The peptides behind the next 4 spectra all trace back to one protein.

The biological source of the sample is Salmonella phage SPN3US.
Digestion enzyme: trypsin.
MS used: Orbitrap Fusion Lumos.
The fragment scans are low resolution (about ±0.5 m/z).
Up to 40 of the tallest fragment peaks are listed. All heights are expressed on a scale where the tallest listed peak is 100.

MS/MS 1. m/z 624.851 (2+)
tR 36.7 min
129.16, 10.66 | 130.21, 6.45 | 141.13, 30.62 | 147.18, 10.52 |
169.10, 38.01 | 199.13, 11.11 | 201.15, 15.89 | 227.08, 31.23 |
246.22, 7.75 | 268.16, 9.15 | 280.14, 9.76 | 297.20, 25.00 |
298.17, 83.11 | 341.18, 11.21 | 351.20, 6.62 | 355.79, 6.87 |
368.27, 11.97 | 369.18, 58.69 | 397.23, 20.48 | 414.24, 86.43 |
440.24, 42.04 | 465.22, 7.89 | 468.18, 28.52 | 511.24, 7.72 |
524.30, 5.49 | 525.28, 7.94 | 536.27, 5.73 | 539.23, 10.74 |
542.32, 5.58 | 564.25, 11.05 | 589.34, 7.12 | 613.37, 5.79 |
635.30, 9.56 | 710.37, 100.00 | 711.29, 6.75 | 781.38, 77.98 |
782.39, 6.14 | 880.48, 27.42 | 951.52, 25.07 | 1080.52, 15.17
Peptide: APEAVAPAQPAVK
Assignment confidence: 99%
Peak annotations:
ion	m/z
y1-H2O	129.16
a2	141.13
y1	147.18
b2	169.10
y2	246.22
b3-H2O	280.14
b3	298.17
a4	341.18
b4-H2O	351.20
y7^2+	355.79
b4	369.18
y4-NH3	397.23
y4	414.24
a5	440.24
b5	468.18
a6	511.24
y5-H2O	524.30
y5-NH3	525.28
b6	539.23
y5	542.32
y12^2+	589.34
y6	613.37
y7	710.37
y7 M+1	711.29
y8	781.38
y8 M+1	782.39
y9	880.48
y10	951.52
y11	1080.52

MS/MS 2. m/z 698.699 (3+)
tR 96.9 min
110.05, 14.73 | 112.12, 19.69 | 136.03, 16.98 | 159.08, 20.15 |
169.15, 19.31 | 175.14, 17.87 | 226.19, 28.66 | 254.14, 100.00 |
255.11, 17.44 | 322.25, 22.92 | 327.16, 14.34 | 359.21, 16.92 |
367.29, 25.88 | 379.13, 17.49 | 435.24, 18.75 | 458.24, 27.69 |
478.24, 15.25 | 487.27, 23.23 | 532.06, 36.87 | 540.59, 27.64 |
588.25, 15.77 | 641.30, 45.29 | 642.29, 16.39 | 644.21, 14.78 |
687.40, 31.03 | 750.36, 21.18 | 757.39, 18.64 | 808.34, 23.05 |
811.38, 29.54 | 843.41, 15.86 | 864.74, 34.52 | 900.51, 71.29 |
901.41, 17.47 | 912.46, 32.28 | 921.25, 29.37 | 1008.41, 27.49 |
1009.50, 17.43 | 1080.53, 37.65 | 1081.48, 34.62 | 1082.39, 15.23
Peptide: SGIPNM[Oxidation]VWLPATGIYVGFR
Assignment confidence: 99%
Peak annotations:
ion	m/z
immonium Y	136.03
immonium W	159.08
y1	175.14
y2	322.25
a4	327.16
y3	379.13
y4	478.24
y10^2+	540.59
a6 or y11-H2O^2+	588.25
y5	641.30
y7	811.38
y8	912.46
y10	1080.53

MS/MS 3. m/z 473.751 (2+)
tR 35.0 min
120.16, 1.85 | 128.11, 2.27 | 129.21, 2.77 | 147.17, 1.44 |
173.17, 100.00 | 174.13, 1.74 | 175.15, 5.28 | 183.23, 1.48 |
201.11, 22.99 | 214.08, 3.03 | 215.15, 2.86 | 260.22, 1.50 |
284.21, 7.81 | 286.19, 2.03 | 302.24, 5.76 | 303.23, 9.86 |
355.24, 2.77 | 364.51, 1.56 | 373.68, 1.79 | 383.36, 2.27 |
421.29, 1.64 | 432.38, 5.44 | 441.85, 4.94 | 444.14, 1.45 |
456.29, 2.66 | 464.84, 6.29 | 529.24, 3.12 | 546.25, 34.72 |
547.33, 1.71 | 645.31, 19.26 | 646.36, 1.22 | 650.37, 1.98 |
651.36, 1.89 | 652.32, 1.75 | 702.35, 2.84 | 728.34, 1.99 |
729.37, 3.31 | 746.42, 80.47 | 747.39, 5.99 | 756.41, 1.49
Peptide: SITVNEQR
Assignment confidence: 99%
Peak annotations:
ion	m/z
a2	173.17
y1	175.15
b2	201.11
b3-H2O	284.21
y2-NH3	286.19
b3	302.24
y2	303.23
b4-H2O	383.36
y3	432.38
p-H2O^2+	464.84
y4-NH3	529.24
y4	546.25
y4 M+1	547.33
y5	645.31
y5 M+1	646.36
y6-NH3	729.37
y6	746.42
y6 M+1	747.39

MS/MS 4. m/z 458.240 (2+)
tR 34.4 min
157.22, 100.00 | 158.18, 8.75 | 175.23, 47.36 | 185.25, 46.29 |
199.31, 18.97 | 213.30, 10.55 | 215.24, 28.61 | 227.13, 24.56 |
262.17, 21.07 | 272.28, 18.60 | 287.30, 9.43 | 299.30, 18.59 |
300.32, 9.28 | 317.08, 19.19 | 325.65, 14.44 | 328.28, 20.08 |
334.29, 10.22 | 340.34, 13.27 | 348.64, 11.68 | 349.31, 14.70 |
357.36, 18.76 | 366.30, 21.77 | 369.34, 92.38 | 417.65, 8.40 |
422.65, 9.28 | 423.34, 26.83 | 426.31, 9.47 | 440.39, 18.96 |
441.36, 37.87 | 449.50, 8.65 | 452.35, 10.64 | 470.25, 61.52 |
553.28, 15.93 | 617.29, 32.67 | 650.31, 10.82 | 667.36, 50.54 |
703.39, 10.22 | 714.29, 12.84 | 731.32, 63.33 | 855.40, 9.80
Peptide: ALNM[Oxidation]TPPR
Assignment confidence: 99%
Peak annotations:
ion	m/z
a2 or y1-H2O	157.22
y1	175.23
b2	185.25
y2	272.28
b3	299.30
y6^2+	366.30
y3	369.34
p-H2O^2+	449.50
y4-H2O	452.35
y4	470.25
y5	617.29
y6	731.32

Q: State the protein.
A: Uncharacterized protein (SPN3US_0039, G5DED2).

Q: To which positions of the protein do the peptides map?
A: APEAVAPAQPAVK (130-142), ALNMTPPR (235-242), SGIPNMVWLPATGIYVGFR (296-314), SITVNEQR (542-549).

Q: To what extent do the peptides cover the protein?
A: 48 of 656 residues; coverage 7%.